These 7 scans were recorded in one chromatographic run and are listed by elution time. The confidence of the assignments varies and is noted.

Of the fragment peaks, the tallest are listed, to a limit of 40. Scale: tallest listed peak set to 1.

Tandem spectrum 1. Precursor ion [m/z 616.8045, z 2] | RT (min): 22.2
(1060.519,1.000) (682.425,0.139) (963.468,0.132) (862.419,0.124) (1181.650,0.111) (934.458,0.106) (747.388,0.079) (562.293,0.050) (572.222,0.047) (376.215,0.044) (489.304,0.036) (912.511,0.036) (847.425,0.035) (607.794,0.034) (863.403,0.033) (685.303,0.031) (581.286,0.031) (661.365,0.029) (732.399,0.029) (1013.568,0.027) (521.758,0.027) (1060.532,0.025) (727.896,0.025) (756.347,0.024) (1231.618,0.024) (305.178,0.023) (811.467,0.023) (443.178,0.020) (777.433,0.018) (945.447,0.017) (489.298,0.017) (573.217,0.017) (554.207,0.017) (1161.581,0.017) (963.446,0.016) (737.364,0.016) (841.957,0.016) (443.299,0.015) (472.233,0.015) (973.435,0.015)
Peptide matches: {"ATPTDEEIATGK": "very strong, 99%"}
Chemical formula: C51H85N13O22
Calculated monoisotopic mass: 1231.5932 Da
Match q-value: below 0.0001
Annotation:
1060.52	y10
963.47	y9
862.42	y8
747.39	y7
572.22	internal-PTDEE
376.22	y4
489.30	y5
607.79	p-H2O 2+
685.30	internal-PTDEEI
581.29	y11 2+
521.76	y10-H2O 2+
305.18	y3
443.18	internal-PTDE
945.45	y9-H2O
1161.58	y11

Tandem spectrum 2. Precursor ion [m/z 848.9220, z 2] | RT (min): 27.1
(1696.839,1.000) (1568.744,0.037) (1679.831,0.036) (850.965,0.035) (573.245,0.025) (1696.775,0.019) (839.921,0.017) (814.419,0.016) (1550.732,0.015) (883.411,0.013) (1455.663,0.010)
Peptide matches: {"KLDTFYDKIHEC[Carbamidomethyl]K": "strong, 90%"}
Chemical formula: C76H117N19O23S
Calculated monoisotopic mass: 1695.8290 Da
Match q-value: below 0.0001
Taxon: Chryseobacterium nematophagum
Annotation:
1696.84	p
1568.74	y12
573.25	y4
839.92	p-H2O 2+
814.42	y6
1550.73	b12
883.41	b7
1455.66	y11

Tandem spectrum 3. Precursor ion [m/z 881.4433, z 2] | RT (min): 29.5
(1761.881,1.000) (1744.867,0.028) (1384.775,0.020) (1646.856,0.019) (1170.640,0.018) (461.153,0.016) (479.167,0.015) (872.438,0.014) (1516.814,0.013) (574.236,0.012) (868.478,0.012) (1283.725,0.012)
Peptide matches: {"DMMTISSKETLKSYK": "strong, 90%"}
Chemical formula: C75H128N18O26S2
Calculated monoisotopic mass: 1760.8689 Da
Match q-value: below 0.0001
Annotation:
1761.88	p
1384.78	y12
1646.86	y14
1170.64	y10
461.15	b4-H2O
479.17	b4
872.44	p-H2O 2+
574.24	b5-H2O
868.48	y7
1283.73	y11

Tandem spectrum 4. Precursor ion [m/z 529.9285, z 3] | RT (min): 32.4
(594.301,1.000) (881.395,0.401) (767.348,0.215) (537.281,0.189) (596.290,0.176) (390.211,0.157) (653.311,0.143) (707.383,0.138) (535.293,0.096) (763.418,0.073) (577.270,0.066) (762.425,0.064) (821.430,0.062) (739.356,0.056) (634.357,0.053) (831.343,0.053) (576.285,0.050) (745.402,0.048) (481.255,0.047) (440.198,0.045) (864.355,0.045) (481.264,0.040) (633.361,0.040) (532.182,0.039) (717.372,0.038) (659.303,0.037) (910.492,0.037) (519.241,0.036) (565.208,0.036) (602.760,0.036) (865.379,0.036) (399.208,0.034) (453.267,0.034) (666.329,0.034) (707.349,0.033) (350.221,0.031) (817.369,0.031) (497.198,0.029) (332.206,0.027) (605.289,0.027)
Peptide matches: {"HVIMDGNNLGFTGGR": "very strong, 99%"}
Chemical formula: C67H106N22O21S
Calculated monoisotopic mass: 1586.7624 Da
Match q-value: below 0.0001
Annotation:
594.30	y6
881.40	b8
767.35	b7
537.28	y5
596.29	b5
390.21	y4
653.31	b6
707.38	y7
577.27	y6-NH3
821.43	y8
739.36	a7
576.29	y6-H2O
481.26	b4
864.36	b8-NH3
453.27	a4
350.22	b3
332.21	b3-H2O

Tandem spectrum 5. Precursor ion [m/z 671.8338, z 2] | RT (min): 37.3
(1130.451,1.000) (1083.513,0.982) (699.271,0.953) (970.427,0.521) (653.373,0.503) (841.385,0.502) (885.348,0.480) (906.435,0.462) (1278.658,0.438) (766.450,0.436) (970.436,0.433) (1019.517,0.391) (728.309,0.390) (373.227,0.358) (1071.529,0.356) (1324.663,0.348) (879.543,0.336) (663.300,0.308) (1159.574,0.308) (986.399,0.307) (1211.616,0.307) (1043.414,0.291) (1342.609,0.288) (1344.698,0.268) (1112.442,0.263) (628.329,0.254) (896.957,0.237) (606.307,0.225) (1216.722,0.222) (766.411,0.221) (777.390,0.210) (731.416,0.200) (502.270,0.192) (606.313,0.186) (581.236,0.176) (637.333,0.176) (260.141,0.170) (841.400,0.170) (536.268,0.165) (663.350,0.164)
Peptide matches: {"MKIELFDM[Oxidation]SGR": "very strong, 99%"}
Chemical formula: C57H95N15O18S2
Calculated monoisotopic mass: 1341.6421 Da
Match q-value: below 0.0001
Annotation:
1083.51	y9
970.43	y8
841.39	y7
906.44	y8-CH4SO
1019.52	y9-CH4SO
728.31	y6
373.23	b3
1211.62	y10
606.31	y10 2+
777.39	y7-CH4SO
502.27	b4
581.24	y5
260.14	b2

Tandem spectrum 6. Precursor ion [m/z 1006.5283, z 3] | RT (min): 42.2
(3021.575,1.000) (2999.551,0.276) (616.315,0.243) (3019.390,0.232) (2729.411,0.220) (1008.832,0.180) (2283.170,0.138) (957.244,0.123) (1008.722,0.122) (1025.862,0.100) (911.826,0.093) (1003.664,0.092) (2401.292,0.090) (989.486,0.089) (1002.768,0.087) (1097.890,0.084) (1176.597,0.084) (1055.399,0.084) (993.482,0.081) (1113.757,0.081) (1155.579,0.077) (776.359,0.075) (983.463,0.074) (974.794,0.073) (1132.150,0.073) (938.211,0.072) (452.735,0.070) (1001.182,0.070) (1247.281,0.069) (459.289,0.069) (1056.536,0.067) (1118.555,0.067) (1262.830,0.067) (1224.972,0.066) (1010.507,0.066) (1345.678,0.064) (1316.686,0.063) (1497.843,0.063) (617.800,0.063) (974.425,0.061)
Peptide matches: {"C[Carbamidomethyl]KVIDNGFAIYHGPINQNLKFENVVK": "weak, 60%", "another sequence or form": "weak, 40%"}
Annotation:
616.32	b5
2729.41	y24
2283.17	b20
459.29	y4
1118.56	b10

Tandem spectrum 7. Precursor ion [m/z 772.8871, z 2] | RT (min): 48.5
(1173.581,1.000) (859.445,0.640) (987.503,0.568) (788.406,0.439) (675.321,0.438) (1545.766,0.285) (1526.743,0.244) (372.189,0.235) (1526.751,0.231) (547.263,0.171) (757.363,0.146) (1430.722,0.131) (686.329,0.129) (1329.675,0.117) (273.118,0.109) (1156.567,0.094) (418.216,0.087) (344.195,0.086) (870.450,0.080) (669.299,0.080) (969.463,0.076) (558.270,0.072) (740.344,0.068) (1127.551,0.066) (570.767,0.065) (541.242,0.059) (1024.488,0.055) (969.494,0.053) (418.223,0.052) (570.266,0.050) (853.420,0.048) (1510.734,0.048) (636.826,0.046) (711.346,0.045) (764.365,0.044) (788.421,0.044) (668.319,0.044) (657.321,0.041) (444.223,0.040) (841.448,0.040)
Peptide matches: {"NTGVWQALQEGWR": "very strong, 99%"}
Chemical formula: C69H101N21O20
Calculated monoisotopic mass: 1543.7532 Da
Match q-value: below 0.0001
Annotation:
1173.58	y9
859.45	y7
987.50	y8
788.41	y6
675.32	y5
372.19	b4
547.26	y4
757.36	b7
1430.72	y12
686.33	b6
1329.68	y11
273.12	b3
1156.57	y9-NH3
344.20	a4
870.45	b8
669.30	b6-NH3
558.27	b5
740.34	b7-NH3
1127.55	b10
541.24	b5-NH3
969.49	y8-H2O
418.22	y3
853.42	b8-NH3
636.83	y10 2+
764.37	p-NH3 2+
668.32	b6-H2O
444.22	internal-TGVW

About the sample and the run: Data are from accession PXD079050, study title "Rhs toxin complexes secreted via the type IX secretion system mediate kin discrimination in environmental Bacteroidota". The sample was prepared from Chryseobacterium nematophagum. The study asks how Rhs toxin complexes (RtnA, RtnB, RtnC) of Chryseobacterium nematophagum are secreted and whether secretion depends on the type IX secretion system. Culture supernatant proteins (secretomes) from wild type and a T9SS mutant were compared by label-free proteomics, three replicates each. The sample: material: culture supernatant (secreted proteins); genotype: wild type; time: overnight culture; extract: TCA precipitation. Proteins were proteolysed with trypsin. Spectra from timsTOF HT.